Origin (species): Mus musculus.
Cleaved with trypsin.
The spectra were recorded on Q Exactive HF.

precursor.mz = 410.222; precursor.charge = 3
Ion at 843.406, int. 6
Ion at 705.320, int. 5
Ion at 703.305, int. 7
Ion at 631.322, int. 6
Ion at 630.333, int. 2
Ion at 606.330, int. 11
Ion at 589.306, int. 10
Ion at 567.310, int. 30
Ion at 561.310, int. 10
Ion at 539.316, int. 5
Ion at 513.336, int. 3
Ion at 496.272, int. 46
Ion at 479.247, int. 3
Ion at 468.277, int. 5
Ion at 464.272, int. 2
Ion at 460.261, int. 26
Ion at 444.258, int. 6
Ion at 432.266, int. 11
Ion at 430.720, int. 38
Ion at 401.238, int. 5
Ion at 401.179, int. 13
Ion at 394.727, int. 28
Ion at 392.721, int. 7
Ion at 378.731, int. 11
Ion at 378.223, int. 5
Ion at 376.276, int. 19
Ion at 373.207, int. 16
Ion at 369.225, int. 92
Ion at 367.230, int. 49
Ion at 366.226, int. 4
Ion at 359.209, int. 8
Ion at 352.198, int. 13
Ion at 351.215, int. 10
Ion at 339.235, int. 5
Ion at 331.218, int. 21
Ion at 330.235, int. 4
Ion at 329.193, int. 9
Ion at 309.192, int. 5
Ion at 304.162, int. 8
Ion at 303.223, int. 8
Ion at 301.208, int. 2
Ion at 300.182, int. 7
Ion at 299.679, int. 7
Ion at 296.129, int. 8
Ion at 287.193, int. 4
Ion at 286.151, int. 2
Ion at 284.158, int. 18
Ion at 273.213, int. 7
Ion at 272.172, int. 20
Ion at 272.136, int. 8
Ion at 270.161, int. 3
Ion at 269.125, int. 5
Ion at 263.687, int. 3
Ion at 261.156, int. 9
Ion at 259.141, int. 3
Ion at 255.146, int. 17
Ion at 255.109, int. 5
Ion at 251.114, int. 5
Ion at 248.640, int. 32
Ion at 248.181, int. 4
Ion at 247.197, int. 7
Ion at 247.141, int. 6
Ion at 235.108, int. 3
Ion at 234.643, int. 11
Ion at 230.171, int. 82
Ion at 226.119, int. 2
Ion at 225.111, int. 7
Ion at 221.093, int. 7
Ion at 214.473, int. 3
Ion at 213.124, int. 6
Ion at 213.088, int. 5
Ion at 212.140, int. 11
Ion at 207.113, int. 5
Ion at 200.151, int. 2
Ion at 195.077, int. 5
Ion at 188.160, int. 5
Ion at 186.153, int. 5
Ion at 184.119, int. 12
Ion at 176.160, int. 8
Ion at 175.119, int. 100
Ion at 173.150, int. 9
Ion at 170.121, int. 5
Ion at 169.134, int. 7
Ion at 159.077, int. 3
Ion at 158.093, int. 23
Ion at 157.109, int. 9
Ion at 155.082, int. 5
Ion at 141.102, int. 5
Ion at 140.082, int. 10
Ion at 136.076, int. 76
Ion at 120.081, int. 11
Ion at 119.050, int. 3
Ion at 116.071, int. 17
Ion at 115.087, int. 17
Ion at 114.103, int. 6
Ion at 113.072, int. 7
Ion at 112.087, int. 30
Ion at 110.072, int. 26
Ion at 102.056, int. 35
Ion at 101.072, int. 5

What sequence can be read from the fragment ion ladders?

Taking the precursor at m/z 410.222 with its charge of 3+, we get a neutral mass of 1227.644 Da.

y series, C-terminal end first, starting from the mass of water plus a proton (19.018):
y1 175.119: +156.101 = R
y2 272.172: +97.053 = P
y3 369.225: +97.053 = P
From the end of the y ladder to the whole peptide (MH+): 859.43 = a stretch of undetermined residues

b fragments, read from the N-terminus, starting with one proton (1.007):
b1 331.218: +330.211 = T with the terminal +229.16
b2 460.261: +129.043 = E
b3 589.306: +129.045 = E

Joining the ladders at b 589.306 and y 369.225: 271.13 = a mass that would fit D + R

Result: [TMT6plex]-TEE[271.13]PPR, incomplete where a mass is shown.

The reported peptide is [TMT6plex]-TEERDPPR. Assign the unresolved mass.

The gap of 271.13 is RD, calculated 271.128.
The peptide's calculated mass is 1227.641 Da.

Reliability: high, 99%
Peak identities:
102.056  immonium E
112.087  immonium R-NH3
157.109  y1-H2O
158.093  y1-NH3
175.119  y1
230.171  tag ion
255.146  y2-NH3
272.172  y2
303.223  a1
331.218  b1
351.215  y3-H2O
352.198  y3-NH3
369.225  y3
373.207  b4++
401.179  int ERD
430.720  b5++
432.266  a2
460.261  b2
479.247  b6++
561.310  a3
589.306  b3
843.406  b5-NH3